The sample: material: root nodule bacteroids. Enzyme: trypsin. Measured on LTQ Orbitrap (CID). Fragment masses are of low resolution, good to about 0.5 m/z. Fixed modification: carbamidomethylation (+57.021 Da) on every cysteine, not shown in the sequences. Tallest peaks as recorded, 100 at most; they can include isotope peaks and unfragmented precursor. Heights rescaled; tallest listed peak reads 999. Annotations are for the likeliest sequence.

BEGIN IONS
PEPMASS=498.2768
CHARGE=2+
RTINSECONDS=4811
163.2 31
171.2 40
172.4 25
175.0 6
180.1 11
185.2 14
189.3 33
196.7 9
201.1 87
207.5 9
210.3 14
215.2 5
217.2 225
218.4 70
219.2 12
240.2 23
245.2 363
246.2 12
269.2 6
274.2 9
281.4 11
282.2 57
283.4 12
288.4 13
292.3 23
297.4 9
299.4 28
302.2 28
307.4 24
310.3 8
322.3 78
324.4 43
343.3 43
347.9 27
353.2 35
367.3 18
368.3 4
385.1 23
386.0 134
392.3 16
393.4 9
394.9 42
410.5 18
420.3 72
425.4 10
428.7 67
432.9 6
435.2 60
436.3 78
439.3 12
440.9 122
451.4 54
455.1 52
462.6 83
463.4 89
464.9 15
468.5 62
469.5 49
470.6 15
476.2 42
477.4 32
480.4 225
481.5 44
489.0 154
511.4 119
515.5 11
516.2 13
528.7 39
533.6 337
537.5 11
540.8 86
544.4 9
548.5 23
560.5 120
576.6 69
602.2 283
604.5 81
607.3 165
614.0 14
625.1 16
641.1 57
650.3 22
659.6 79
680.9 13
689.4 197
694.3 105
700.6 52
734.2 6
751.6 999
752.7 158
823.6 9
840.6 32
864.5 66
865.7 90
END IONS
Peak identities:
y2: 307.4
y3: 420.3
y4: 533.6
y5: 604.5
y6: 751.6
y7: 864.5
b2: 245.2
b4: 463.4
b6: 689.4
a2: 217.2
y6 M+1: 752.7
Likeliest peptide: MLFALLCK
Confidence: almost certain
Mods: only the fixed ones
Error: +4.7 ppm
Bond coverage: 6 of 7
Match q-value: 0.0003
Neutral mass: 994.539 Da